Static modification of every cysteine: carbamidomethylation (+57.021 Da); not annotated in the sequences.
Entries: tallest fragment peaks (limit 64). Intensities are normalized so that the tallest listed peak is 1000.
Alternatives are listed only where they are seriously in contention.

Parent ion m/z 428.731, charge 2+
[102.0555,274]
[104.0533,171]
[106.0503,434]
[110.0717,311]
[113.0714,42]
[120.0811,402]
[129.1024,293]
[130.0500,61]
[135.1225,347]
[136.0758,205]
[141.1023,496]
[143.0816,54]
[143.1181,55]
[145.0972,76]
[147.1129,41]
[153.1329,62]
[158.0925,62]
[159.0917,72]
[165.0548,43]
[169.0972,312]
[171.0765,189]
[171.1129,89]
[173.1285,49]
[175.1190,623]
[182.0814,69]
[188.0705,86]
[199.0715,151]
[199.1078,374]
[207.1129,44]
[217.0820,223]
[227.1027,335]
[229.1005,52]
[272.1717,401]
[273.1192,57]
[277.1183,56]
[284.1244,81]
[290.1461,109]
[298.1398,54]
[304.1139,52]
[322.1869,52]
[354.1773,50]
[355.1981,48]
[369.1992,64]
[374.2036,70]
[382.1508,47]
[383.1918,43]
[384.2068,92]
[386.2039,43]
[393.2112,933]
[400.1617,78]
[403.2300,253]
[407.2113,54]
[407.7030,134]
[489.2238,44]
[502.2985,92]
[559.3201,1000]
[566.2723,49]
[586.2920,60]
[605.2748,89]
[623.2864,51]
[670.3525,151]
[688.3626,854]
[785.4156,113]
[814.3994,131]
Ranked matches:
* APEGVIDR - 99%
Matched intensity: 55%
Backbone bonds with an ion: 7 of 7
Measured neutral mass: 855.447 Da
Peptide ends: one end was not made by the enzyme
Fragment matches:
ion	m/z
immonium E	102.06
a2	141.10
y1-NH3	158.09
b2	169.10
y1	175.12
int. PE-CO	199.11
int. PE	227.10
y2-NH3	273.12
int. PEG	284.12
y2	290.15
b3	298.14
int. PEGV	383.19
y7-H2O(2+)	384.21
y3-NH3	386.20
y7(2+)	393.21
y3	403.23
y4	502.30
y5	559.32
y6-H2O	670.35
y6	688.36
y7	785.42

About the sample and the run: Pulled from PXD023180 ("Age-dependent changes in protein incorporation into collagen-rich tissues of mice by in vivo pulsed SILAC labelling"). Organism: Mus musculus. Sample details: treatment: pulsed SILAC heavy lysine diet. Digestion was done with trypsin. Fragmentation method: HCD.